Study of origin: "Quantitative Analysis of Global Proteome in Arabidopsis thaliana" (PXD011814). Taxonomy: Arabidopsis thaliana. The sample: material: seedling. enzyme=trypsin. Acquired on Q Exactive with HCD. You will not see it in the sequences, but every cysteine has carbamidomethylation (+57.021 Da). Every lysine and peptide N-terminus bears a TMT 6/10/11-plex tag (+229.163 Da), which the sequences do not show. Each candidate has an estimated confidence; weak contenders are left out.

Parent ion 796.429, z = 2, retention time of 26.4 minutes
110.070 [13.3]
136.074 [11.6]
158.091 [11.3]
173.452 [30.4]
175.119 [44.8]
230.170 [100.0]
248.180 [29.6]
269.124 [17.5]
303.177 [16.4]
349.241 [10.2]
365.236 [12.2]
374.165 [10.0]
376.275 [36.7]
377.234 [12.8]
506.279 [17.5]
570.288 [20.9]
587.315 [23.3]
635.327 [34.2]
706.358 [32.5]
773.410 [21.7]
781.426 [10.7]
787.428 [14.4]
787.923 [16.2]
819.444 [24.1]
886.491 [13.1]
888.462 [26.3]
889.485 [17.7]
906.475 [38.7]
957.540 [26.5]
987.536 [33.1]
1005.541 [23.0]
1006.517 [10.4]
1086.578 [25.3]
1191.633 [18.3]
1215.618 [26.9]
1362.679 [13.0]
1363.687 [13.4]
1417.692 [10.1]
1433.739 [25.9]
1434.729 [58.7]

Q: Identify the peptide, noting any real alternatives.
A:
- FEEAISVPVSER, firm, 99%

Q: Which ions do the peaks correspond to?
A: 175.119: y1 | 587.315: y5 | 773.410: y7 | 886.491: y8 | 957.540: y9 | 1086.578: y10 | 1215.618: y11 | 377.234: b1 | 506.279: b2 | 635.327: b3 | 706.358: b4 | 819.444: b5 | 906.475: b6 | 1005.541: b7 | 158.091: y1-NH3 | 374.165: y3-NH3 | 570.288: y5-NH3 | 888.462: b6-H2O | 987.536: b7-H2O | 349.241: a1 | 787.428: precursor-H2O^2+ | 787.923: precursor-NH3^2+ | 230.170: whole tag

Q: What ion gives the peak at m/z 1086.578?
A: The annotation at m/z 1086.578 is y10, which stands for the last 10 residues (EAISVPVSER), charge 1+.

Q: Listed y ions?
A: y1, y5, y7, y8, y9, y10 and y11.